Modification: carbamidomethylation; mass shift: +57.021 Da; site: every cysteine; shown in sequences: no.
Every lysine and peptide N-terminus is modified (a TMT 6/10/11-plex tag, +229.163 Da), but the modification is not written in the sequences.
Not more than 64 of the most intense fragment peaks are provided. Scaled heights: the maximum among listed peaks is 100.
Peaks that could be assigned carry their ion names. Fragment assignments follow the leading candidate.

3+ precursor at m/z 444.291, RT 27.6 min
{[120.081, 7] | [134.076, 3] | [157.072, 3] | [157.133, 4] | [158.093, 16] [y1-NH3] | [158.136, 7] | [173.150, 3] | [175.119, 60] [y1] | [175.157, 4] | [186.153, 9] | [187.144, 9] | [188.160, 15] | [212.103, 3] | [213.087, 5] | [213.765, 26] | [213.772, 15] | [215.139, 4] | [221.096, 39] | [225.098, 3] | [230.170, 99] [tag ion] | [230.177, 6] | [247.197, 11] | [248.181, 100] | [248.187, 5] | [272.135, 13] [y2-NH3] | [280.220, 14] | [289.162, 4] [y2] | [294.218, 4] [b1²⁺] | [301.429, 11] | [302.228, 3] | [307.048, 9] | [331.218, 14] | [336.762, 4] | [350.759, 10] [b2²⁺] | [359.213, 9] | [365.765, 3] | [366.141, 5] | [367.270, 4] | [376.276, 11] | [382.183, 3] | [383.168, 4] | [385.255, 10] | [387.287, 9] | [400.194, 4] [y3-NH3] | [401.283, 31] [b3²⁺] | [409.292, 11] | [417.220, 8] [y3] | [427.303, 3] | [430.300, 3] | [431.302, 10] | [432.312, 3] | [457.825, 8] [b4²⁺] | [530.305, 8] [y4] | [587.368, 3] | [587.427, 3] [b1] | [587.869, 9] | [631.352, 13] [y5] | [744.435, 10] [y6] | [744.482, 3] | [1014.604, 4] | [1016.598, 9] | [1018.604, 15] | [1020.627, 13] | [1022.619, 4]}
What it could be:
1. KITIQNR, probability 35%
2. KITLQNR, probability 30%
3. KLTIQNR, probability 30%
The I/L forms fit the peaks equally well.
Precursor neutral mass: 1329.851 Da

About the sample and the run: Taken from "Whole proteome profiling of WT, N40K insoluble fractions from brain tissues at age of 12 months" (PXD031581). Species of origin: Mus musculus. Recorded for this sample: run type: fraction series; material: hippocampus; time: 12 months of age; extract: RIPA-insoluble fraction (8 M urea, 2% SDS); tmt mix: wild type and N40K transgenic; fraction: 30. The proteins underwent trypsin digestion. The mass spectrometer used was Q Exactive HF, with HCD as the fragmentation method.